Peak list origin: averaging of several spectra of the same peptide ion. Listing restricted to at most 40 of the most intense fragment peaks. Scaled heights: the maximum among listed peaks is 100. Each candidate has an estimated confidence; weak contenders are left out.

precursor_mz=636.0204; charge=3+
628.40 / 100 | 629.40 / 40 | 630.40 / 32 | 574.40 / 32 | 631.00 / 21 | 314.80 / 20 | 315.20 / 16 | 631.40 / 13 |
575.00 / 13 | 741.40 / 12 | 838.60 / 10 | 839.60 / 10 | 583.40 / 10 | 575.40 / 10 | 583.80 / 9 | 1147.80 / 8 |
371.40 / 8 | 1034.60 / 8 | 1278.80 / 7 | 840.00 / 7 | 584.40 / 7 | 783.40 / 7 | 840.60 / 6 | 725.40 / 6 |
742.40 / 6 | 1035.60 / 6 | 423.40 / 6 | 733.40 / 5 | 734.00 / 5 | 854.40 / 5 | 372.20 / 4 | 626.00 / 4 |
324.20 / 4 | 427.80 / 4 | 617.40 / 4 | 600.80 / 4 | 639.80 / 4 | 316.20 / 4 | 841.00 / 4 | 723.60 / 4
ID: EVLVDKDGPVLLPC[Carbamidomethyl]PVR 90%
Modified residues: carbamidomethylation on C14; Elemental formula: C85H144N22O25S; Share of listed intensity explained: 63%; Cleavages seen: 4 of 16
Assigned peaks:
628.40 / 100 <y5> | 629.40 / 40 <y5 13C> | 630.40 / 32 <?> | 574.40 / 32 <b11-H2O^2> | 631.00 / 21 <b12-H2O^2> | 314.80 / 20 <y5^2> | 315.20 / 16 <?> | 631.40 / 13 <?> |
575.00 / 13 <?> | 741.40 / 12 <y6> | 838.60 / 10 <b8-H2O> | 839.60 / 10 <?> | 583.40 / 10 <b11^2> | 575.40 / 10 <?> | 583.80 / 9 <?> | 1147.80 / 8 <b11-H2O> |
371.40 / 8 <?> | 1034.60 / 8 <b10-H2O> | 1278.80 / 7 <b12> | 840.00 / 7 <?> | 584.40 / 7 <?> | 783.40 / 7 <?> | 840.60 / 6 <?> | 725.40 / 6 <?> |
742.40 / 6 <y6 13C> | 1035.60 / 6 <?> | 423.40 / 6 <b4-H2O> | 733.40 / 5 <y13^2> | 734.00 / 5 <?> | 854.40 / 5 <y7> | 372.20 / 4 <?> | 626.00 / 4 <?> |
324.20 / 4 <b3-H2O> | 427.80 / 4 <y7^2> | 617.40 / 4 <?> | 600.80 / 4 <?> | 639.80 / 4 <b12^2> | 316.20 / 4 <?> | 841.00 / 4 <?> | 723.60 / 4 <y6-H2O>

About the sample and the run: Species of origin: Danio rerio. Fragmentation method: CID. Fragment tolerance: 0.5 m/z.